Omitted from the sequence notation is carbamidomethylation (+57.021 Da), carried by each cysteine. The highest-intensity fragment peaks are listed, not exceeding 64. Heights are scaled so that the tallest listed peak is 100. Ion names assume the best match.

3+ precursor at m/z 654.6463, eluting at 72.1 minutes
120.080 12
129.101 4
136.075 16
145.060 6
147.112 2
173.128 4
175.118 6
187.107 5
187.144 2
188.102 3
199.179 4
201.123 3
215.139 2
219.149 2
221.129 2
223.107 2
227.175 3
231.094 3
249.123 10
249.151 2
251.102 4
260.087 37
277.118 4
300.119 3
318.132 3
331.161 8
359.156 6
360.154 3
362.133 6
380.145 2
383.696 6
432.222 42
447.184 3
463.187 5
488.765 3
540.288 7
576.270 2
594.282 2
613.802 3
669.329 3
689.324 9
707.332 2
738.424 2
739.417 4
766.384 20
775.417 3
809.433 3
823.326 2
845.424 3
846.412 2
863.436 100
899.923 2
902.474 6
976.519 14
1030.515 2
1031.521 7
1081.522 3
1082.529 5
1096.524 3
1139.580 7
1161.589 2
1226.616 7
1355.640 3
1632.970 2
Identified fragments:
y7+: 863.44
y7++: 432.22
b3+: 260.09
y6+: 766.38
imm Y: 136.08
y8+: 976.52
imm F: 120.08
int(FT): 249.12
int(PPEHLD): 689.32
a4+: 331.16
y4+: 540.29
y9+: 1139.58
y10+: 1226.62
y1+: 175.12
b4+: 359.16
int(ESY-H2O): 362.13
y6++: 383.70
b2+: 145.06
int(SY): 251.10
y7-H2O+: 845.42
y5+: 669.33
y8++: 488.77
int(ESY): 380.15
int(SY-CO): 223.11
y7-NH3+: 846.41
int(FT-CO): 221.13
First choice: SGDVFTESYLPPEHLDR
Probability: 0.99
Chemical formula: C87H128N22O30 | Precursor error: +0.2 ppm | Share of listed intensity explained: 74% | Bonds covered: 11 of 16 | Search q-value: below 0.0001 | Organism: Toxoplasma gondii | Order not shown by the fragments: S1-G2, F5-E7, H14-D16

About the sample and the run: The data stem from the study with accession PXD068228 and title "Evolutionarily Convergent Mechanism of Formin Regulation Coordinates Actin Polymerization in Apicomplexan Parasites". The sample derives from Toxoplasma gondii ME49. The sample: strain: ME49; extract: in-gel tryptic digest. The peptides come from proteins digested with trypsin. Instrument of acquisition: Orbitrap Eclipse.